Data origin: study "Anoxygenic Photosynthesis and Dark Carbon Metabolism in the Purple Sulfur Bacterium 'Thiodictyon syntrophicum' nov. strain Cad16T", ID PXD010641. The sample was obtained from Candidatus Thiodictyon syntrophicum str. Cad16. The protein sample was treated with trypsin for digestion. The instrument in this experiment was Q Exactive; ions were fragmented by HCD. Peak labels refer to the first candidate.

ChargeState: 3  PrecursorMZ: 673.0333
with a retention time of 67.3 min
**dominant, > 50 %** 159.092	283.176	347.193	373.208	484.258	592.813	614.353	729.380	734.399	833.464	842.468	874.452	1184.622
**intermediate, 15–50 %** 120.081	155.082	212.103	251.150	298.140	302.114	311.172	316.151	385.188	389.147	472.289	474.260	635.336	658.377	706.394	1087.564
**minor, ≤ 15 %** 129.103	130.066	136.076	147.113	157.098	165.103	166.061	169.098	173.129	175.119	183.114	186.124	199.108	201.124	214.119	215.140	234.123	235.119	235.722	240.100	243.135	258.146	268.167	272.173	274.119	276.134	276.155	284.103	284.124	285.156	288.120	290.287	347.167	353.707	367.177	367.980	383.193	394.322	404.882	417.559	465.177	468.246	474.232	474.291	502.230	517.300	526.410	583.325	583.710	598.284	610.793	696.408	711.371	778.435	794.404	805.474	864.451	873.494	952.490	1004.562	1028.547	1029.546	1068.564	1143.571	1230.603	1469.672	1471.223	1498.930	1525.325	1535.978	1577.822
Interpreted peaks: y1 +K = 147.11 | y2 +E = 276.16 | y3 +P = 373.21 | y4 +T = 474.26 | y6 +AL = 658.38 | y8 +SE = 874.45 | y11 +GGV = 1087.56 | y12 +P = 1184.62 | y12²⁺ = 592.81 | b2 +IH = 251.15 | b5 +PTW = 635.34 | b6 +V = 734.40 | b7 +V = 833.46 | y1-H2O = 129.10 | y2-H2O = 258.15 | a7 = 805.47 | int. PGG = 212.10 | int. GGV = 214.12 | int. SEA = 288.12 | int. VSE-H2O = 298.14 | int. VPGG = 311.17 | int. VSE = 316.15 | int. PTW-H2O = 367.18 | int. PTW = 385.19 | int. PTWV = 484.26 | int. PTWVV = 583.33 | imm(W) = 159.09
Best candidate: IHPTWVVPGGVSEALTPEK (99%)
PTMs: none
Elemental formula: C93H145N23O27
Matched intensity: 47%
Backbone bonds with an ion: 11 of 18
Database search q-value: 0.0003
Organism: Candidatus Thiodictyon
Measured neutral mass: 2016.078 Da
Order taken from the database: I1-H2, P3-W5, G9-V11, S12-E13, A14-L15